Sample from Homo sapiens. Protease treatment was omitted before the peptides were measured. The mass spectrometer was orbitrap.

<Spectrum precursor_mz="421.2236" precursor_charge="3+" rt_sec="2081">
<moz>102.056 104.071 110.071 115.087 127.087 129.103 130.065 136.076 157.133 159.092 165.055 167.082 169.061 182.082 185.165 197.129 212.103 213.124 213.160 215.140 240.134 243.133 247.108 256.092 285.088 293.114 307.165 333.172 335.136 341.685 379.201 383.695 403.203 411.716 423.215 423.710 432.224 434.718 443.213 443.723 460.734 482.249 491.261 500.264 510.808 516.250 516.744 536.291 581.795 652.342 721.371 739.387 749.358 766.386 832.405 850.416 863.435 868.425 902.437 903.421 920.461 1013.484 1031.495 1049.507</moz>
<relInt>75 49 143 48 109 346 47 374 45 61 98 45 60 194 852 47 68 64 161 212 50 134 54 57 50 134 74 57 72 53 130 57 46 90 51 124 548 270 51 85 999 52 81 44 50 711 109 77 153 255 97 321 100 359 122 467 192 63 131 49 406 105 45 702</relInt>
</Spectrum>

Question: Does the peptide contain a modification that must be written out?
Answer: No modification to report.

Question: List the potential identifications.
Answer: VLEGPNGRKEY (confidence 99%)

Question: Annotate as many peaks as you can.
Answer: 460.734: y8++, 185.165: a2, 516.250: y9-H2O++, 1049.507: y9, 432.224: y7++, 920.461: y8, 136.076: imm Y, 766.386: y6, 652.342: y5, 215.140: int LE-CO, 182.082: y1, 863.435: y7, 213.160: b2, 581.795: y10++, 293.114: y2-H2O, 243.133: int LE, 423.710: y7-NH3++, 516.744: y9-NH3++, 749.358: y6-NH3, 102.056: imm E, 212.103: int PN, 383.695: y6++, 423.215: y7-H2O++, 1031.495: y9-H2O

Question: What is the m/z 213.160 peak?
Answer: That's b2 at m/z 213.160, in other words the first 2 residues (VL), charge 1+.